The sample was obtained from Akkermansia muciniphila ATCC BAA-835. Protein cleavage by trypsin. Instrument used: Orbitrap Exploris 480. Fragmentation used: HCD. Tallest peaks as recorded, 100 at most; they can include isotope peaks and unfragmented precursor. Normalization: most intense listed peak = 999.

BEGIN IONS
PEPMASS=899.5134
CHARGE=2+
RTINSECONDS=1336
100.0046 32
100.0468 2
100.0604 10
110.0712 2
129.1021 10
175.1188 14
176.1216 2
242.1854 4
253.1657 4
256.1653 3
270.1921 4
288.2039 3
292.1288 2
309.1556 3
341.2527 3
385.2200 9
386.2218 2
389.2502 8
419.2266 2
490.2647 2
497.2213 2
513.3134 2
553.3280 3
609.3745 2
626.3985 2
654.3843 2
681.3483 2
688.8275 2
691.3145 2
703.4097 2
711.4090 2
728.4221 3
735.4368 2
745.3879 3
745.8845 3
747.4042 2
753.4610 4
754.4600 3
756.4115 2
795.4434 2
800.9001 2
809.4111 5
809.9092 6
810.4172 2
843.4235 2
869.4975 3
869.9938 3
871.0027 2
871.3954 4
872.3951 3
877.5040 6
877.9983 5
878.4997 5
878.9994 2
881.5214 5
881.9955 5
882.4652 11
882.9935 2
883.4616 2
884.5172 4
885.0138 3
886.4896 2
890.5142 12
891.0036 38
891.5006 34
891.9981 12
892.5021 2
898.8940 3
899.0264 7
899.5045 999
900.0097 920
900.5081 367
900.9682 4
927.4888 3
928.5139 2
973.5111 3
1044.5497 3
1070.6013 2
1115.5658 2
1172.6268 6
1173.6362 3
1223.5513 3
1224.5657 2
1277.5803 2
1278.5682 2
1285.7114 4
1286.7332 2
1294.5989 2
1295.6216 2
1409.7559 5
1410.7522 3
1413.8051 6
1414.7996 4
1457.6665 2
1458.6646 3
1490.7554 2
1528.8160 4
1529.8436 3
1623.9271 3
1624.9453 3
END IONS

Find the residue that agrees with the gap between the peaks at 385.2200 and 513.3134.
Taking the difference yields 128.0934, in agreement with lysine (K), residue mass 128.0950.

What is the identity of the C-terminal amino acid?
Residue: arginine (R).

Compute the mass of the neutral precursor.
The value is 1797.012 Da, the product of (m/z − 1.00728) and 2.

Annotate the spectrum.
175.1188 is y1 +R, 288.2039 is y2 +L, 389.2502 is y3 +T, 728.4221 is y6 +PLE, 886.4896 is y8 +AS, 973.5111 is y9 +S, 1044.5497 is y10 +A, 1172.6268 is y12 +GA, 1285.7114 is y13 +L, 1413.8051 is y14 +K, 1528.8160 is y15 +D, 270.1921 is b2 +LR, 385.2200 is b3 +D, 513.3134 is b4 +K, 626.3985 is b5 +L, 1070.6013 is b11, 1409.7559 is b14 +PLE, 1623.9271 is b16 +TL, 711.4090 is y6-NH3, 756.4115 is y15-NH3 2+, 253.1657 is b2-NH3, 609.3745 is b5-NH3, 747.4042 is b15-NH3 2+, 890.5142 is precursor-H2O 2+, 891.0036 is precursor-NH3 2+, 242.1854 is internal-KL, 176.1216 is y1 isotope, 386.2218 is b3 isotope, 891.5006 is precursor-NH3 2+ isotope, 891.9981 is precursor-NH3 2+ 2nd isotope, 892.5021 is precursor-NH3 2+ 3rd isotope, 1173.6362 is y12 isotope, 1410.7522 is b14 isotope, 1414.7996 is y14 isotope

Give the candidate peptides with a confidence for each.
LRDKLGAASASPLETLR
P(correct): 99%

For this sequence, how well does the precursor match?
Using the theoretical m/z of 899.5127, one obtains an error of +0.8 ppm.